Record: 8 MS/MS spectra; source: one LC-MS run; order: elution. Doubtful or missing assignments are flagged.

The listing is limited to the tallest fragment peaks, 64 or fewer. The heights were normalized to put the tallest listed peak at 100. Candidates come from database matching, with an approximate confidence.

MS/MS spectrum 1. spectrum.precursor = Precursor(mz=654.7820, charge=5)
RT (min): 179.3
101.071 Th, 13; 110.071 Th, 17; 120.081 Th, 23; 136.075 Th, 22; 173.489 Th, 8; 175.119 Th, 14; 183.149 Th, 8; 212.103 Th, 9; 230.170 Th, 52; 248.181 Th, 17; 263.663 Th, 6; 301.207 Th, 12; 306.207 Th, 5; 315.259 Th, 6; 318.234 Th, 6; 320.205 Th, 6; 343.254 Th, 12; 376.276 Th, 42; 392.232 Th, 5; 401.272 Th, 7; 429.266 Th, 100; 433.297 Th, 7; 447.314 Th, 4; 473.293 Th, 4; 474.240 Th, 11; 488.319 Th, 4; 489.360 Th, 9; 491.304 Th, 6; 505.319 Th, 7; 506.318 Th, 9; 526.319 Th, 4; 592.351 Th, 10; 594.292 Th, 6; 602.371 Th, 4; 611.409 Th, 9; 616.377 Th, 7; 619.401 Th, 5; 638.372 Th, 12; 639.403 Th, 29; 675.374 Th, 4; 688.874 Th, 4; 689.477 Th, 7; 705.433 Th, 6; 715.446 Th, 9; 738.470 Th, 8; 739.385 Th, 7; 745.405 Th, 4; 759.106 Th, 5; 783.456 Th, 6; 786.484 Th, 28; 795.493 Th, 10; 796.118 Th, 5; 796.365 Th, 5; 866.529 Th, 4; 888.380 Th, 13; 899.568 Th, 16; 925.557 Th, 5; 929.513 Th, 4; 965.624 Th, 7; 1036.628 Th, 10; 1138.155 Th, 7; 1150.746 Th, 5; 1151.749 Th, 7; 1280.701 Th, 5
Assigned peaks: 101.07 imm. Q, 110.07 imm. H, 175.12 y1, 212.10 internal-PN, 230.17 whole tag, 301.21 b1, 401.27 a2, 429.27 b2, 473.29 internal-DK(tmt), 488.32 y4, 526.32 b3, 611.41 a4, 616.38 y5, 639.40 b4, 715.45 y6, 738.47 b5, 759.11 y18 3+, 783.46 internal-PNVDK(tmt), 786.48 y7, 795.49 b6, 866.53 b7, 899.57 y8, 925.56 y14 2+, 1036.63 y9, 1138.16 y18 2+, 1280.70 y11
Peptide: (tmt)-AQPLVGAQPNVDK(tmt)LVEDHLAVQSLIR isolated at M+1
Conf.: almost certain
Theoretical neutral mass: 3267.8709 Da
Measured neutral mass: 3268.874 Da (M+1 peak)

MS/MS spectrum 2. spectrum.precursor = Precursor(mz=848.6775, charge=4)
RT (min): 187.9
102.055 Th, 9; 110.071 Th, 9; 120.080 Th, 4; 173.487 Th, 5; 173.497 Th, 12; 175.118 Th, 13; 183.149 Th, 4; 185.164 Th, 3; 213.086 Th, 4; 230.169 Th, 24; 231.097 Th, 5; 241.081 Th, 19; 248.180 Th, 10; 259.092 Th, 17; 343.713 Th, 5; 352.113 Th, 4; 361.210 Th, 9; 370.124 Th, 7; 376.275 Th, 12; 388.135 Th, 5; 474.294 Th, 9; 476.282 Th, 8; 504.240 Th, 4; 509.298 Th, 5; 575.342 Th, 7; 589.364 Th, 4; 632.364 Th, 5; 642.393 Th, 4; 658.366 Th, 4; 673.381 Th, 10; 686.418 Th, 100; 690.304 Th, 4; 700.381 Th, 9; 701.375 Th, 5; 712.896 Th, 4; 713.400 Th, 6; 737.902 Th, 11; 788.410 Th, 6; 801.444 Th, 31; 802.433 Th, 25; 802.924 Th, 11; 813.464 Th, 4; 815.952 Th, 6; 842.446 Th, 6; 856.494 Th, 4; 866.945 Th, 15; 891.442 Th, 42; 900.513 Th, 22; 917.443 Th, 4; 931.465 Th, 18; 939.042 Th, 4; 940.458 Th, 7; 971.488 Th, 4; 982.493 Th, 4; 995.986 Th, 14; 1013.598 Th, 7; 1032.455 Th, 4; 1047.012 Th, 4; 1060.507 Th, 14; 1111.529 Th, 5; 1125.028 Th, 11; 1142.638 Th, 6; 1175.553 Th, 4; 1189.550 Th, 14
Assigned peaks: 102.06 imm. E, 175.12 y1, 213.09 internal-DP, 230.17 whole tag, 231.10 internal-EE-CO, 241.08 internal-EE-H2O, 259.09 internal-EE, 343.71 y6 2+, 361.21 b1, 370.12 internal-EEE-H2O, 388.14 internal-EEE, 474.29 b2, 476.28 y4, 575.34 b3, 589.36 y5, 632.36 b4, 673.38 b9 2+, 686.42 y6, 713.40 internal-PK(tmt)EE, 737.90 b10 2+, 801.44 y7, 842.45 internal-PK(tmt)EEE, 866.95 b12 2+, 891.44 b7, 900.51 y8, 931.47 b13 2+, 971.49 internal-PK(tmt)EEEE, 995.99 b14 2+, 1013.60 y9, 1060.51 b15 2+, 1125.03 b16 2+, 1142.64 y10, 1189.55 b17 2+
Peptide: (tmt)-MLTGSGDPK(tmt)EEEEEEEELVDPLTTVR isolated at M+1
Conf.: almost certain
Theoretical neutral mass: 3389.6802 Da
Protein match: Ubiquinol-cytochrome c reductase hinge protein (UQCRH, A0A4X1WAN4)
Measured neutral mass: 3390.681 Da (M+1 peak)

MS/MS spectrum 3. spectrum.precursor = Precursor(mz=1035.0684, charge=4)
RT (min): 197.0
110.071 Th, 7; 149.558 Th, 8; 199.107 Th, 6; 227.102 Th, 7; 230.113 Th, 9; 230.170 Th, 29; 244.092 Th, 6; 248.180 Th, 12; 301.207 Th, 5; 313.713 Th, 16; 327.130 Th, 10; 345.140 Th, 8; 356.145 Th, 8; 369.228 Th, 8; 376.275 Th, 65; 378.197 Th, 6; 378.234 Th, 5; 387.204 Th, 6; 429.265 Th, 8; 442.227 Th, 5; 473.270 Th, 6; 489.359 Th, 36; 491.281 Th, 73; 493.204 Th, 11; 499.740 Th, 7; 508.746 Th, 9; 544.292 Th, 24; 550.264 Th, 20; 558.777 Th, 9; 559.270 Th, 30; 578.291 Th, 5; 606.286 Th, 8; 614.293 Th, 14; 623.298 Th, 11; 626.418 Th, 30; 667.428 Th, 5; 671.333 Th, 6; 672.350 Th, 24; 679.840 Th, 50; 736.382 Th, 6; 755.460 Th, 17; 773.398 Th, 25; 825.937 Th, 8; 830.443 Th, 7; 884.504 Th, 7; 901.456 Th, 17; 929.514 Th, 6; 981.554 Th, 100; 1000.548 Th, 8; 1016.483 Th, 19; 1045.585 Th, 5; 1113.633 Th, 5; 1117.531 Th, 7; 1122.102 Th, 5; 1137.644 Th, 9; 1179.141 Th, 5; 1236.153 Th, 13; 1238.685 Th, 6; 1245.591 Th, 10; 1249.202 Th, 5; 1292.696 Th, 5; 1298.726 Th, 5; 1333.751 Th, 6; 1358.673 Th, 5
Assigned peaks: 110.07 imm. H, 199.11 internal-PE-CO, 227.10 internal-PE, 230.11 internal-QT, 230.17 whole tag, 244.09 internal-QD, 301.21 b1, 313.71 y3 2+, 327.13 internal-DQT-H2O, 345.14 internal-DQT, 356.15 internal-PEE, 369.23 y4-H2O 2+, 376.28 y1, 378.23 y4 2+, 429.27 b2, 489.36 y2, 491.28 y6 2+, 493.20 internal-PEEH, 544.29 b3, 606.29 internal-PEEHI, 626.42 y3, 672.35 b4, 755.46 y4, 773.40 b5, 884.50 y5, 901.46 b6, 981.55 y6, 1016.48 b7, 1117.53 b8, 1122.10 b16 2+, 1137.64 y8, 1236.15 b18 2+, 1238.69 y9, 1245.59 b9, 1292.70 b19 2+, 1333.75 y20 2+, 1358.67 b10
Peptide: (tmt)-AQDQTQDTQLIAVDEK(tmt)LDITTLTGVPEEHIK(tmt)
Conf.: almost certain
Theoretical neutral mass: 4136.2461 Da
Measured neutral mass: 4136.244 Da

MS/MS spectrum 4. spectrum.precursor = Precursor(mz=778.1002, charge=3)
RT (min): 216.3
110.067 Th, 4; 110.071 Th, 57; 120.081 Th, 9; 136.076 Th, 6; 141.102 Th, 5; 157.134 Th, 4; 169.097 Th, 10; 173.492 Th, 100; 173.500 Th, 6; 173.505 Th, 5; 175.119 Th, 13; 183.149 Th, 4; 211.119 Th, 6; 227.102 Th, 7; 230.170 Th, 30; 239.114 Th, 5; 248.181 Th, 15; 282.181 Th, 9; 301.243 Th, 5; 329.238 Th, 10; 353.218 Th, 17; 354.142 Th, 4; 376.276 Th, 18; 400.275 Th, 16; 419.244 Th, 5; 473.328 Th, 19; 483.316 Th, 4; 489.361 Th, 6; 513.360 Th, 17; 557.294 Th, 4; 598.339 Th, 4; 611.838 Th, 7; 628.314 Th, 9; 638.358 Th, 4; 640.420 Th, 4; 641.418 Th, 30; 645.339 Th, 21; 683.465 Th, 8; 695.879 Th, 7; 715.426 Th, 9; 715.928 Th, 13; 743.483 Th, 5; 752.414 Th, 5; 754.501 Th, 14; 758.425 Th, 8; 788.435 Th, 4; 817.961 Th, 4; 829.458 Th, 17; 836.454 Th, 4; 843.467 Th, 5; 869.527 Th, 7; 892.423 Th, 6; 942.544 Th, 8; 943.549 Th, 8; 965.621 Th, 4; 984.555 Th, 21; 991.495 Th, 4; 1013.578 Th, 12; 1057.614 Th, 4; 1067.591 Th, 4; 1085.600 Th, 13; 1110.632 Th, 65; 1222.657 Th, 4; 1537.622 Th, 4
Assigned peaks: 110.07 imm. H, 141.10 internal-PA-CO, 169.10 internal-PA, 175.12 y1, 211.12 internal-TH-CO, 227.10 internal-PE, 230.17 whole tag, 239.11 internal-TH, 282.18 internal-PAL, 301.24 a1, 329.24 b1, 353.22 internal-PALA, 354.14 internal-DTH, 400.28 b2, 419.24 y3, 513.36 b3, 611.84 b9 2+, 628.31 y5-NH3, 641.42 b4, 645.34 y5, 695.88 b11 2+, 752.41 b12 2+, 754.50 b5, 758.43 y6, 829.46 y7, 869.53 b6, 942.54 y8, 943.55 y8 iso1, 984.56 b7, 1013.58 y9, 1057.61 a8, 1067.59 b8-H2O, 1085.60 b8, 1110.63 y10, 1222.66 b9
Peptide: (tmt)-VAIQLN(deam)DTHPALAIPELMR
Conf.: almost certain
Theoretical neutral mass: 2331.2823 Da
Measured neutral mass: 2331.279 Da

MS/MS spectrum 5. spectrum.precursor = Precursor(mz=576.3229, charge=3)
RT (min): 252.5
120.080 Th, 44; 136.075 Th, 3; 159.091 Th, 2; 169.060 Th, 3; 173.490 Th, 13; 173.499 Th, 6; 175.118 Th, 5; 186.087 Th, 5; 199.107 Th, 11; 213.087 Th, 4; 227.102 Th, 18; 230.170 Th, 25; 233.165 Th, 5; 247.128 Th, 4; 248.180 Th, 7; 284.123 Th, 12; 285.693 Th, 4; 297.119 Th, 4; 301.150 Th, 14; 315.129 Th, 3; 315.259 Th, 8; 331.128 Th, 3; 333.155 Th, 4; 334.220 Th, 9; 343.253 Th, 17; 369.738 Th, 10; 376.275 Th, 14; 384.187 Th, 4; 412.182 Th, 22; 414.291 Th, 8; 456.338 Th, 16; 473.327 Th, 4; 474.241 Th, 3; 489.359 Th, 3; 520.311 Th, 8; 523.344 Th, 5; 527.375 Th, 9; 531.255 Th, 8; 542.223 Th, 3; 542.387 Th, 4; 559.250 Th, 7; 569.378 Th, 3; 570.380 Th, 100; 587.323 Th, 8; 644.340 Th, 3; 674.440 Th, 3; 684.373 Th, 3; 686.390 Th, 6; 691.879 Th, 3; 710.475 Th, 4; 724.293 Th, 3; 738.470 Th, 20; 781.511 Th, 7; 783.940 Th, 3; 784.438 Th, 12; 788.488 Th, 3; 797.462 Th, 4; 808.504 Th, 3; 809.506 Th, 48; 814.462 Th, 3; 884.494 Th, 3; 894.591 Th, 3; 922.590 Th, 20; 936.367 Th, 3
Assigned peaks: 120.08 imm. F, 186.09 internal-GQ, 199.11 internal-PE-CO, 227.10 internal-PE, 230.17 whole tag, 247.13 y2, 284.12 internal-PEG, 297.12 internal-EGQ-H2O, 315.13 internal-EGQ, 315.26 a1, 333.16 internal-GQF, 343.25 b1, 412.18 internal-PEGQ, 456.34 b2, 542.39 a3, 559.25 internal-PEGQF, 570.38 b3, 710.48 a5, 738.47 b5, 781.51 a6, 809.51 b6, 894.59 a7, 922.59 b7
Peptide: (tmt)-ILNPAAIPEGQFID
Conf.: almost certain
Theoretical neutral mass: 1725.9504 Da
Measured neutral mass: 1725.947 Da

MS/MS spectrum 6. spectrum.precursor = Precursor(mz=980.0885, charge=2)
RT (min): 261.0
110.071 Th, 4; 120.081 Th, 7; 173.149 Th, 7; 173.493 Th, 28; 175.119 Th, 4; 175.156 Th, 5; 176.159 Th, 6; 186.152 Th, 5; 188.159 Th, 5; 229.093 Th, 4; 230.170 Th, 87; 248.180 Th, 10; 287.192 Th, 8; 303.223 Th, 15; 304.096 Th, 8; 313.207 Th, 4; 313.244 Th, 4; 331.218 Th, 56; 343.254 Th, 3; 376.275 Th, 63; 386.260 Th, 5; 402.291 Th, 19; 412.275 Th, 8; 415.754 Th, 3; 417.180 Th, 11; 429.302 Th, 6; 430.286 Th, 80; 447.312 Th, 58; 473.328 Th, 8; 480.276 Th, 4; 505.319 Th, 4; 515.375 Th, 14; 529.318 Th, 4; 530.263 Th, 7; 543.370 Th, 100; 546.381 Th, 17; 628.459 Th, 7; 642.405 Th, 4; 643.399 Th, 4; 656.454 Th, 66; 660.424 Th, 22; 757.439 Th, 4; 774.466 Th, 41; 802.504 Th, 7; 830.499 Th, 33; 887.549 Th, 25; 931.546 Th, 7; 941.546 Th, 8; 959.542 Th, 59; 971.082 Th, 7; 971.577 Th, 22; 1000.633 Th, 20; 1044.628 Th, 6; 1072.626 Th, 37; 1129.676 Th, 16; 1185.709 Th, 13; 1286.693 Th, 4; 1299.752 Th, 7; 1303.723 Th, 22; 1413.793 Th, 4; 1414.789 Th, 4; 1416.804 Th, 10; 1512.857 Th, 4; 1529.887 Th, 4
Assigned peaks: 175.12 y1, 230.17 whole tag, 303.22 a1, 331.22 b1, 643.40 y3-NH3, 660.42 y3, 757.44 y4-NH3, 774.47 y4, 887.55 y5, 959.54 b7, 971.08 precursor-H2O 2+, 971.58 precursor-NH3 2+, 1000.63 y6, 1072.63 b8, 1129.68 y7, 1185.71 b9, 1299.75 b10
Peptide: (tmt)-TSIAIDT(fo)IINQK(tmt)R
Conf.: highly likely
Theoretical neutral mass: 1958.1566 Da
Measured neutral mass: 1958.162 Da

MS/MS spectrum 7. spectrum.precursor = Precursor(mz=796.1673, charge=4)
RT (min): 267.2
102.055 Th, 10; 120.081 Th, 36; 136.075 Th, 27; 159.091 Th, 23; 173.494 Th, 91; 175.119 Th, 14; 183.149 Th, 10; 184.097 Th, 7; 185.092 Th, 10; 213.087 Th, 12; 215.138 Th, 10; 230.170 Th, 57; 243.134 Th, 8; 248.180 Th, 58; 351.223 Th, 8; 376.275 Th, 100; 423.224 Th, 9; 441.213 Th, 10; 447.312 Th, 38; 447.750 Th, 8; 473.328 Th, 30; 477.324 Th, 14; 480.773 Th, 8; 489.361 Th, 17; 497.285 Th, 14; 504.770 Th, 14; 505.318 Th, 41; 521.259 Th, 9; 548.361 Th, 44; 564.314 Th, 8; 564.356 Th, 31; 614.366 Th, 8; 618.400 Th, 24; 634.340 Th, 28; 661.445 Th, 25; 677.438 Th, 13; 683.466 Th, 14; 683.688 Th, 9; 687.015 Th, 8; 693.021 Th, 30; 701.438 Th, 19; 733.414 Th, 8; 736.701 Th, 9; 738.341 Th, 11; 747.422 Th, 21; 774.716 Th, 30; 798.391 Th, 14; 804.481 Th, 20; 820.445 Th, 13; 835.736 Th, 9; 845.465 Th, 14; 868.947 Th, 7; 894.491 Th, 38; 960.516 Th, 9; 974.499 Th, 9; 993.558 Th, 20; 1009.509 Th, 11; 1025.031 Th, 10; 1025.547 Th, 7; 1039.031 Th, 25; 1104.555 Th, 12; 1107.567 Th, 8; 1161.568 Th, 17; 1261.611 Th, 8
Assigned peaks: 102.06 imm. E, 136.08 imm. Y, 159.09 imm. W, 230.17 whole tag, 376.28 y1, 423.22 internal-PPLD, 505.32 y2, 521.26 b3, 618.40 y3, 634.34 b4, 733.41 b5, 804.48 y4, 820.45 b6, 1107.57 b8
Peptide: (tmt)-GSM(ox)LVSWTPPLDNGGSPITGYWLEK(tmt) isolated at M+2
Conf.: more likely than not
Runners-up: (tmt)-GSM(ox)LVSWTPPLDN(deam)GGSPITGYWLEK(tmt) isolated at M+1 - less likely
Deamidation and a 13C precursor both add about 1 Da.
Measured neutral mass: 3180.640 Da (M+2 peak)

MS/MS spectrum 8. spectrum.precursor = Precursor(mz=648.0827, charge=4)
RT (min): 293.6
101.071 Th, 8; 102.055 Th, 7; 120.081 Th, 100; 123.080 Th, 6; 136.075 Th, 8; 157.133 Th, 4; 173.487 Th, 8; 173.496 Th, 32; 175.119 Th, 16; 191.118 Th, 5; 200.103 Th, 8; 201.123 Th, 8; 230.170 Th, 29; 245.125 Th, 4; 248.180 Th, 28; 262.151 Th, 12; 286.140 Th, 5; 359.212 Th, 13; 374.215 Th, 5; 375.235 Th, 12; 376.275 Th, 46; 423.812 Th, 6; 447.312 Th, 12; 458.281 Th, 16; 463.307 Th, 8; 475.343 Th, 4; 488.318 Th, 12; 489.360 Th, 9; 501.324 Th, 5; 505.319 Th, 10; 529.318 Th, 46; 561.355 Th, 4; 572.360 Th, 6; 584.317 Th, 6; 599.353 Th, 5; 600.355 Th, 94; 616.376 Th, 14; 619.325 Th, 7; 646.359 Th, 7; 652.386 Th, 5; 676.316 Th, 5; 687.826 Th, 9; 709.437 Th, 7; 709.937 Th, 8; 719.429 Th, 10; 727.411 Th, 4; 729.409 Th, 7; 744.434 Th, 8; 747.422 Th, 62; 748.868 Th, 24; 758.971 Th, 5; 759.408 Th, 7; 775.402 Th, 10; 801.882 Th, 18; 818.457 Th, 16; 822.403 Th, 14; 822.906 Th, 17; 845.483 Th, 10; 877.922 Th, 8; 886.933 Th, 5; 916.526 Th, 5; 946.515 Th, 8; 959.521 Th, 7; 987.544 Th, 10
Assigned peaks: 101.07 imm. Q, 102.06 imm. E, 120.08 imm. F, 175.12 y1, 200.10 internal-AQ, 201.12 internal-LS, 230.17 whole tag, 245.13 y2-NH3, 262.15 y2, 359.21 b1, 375.24 y3, 458.28 b2, 488.32 y4, 501.32 a3, 529.32 b3, 572.36 a4, 599.35 y5-NH3, 600.36 b4, 616.38 y5, 619.33 y11 2+, 719.43 a5, 727.41 y6-NH3, 729.41 b5-H2O, 744.43 y6, 747.42 b5, 748.87 y14 2+, 818.46 b6, 822.40 y15 2+, 822.91 y15 2+ iso1, 845.48 y7, 877.92 y16-NH3 2+, 916.53 y8, 946.52 b7
Peptide: (tmt)-EVAAFAQFGSDLDAATQQLLSR with a sodium ion in place of a proton (+21.982 Da); the site is not settled
Conf.: highly likely
Measured neutral mass: 2588.302 Da

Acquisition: The biological source of the sample is Sus scrofa domesticus. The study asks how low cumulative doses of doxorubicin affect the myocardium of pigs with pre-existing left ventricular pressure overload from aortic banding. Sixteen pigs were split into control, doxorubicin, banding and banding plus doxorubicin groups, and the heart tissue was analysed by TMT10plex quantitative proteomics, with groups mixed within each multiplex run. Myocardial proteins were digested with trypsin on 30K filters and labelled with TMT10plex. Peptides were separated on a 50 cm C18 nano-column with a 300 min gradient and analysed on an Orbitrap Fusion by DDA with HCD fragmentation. The sample: strain: Large White; material: myocardial tissue. Protein digestion was performed with trypsin. MS2 spectra: HCD, acquired on Orbitrap Fusion.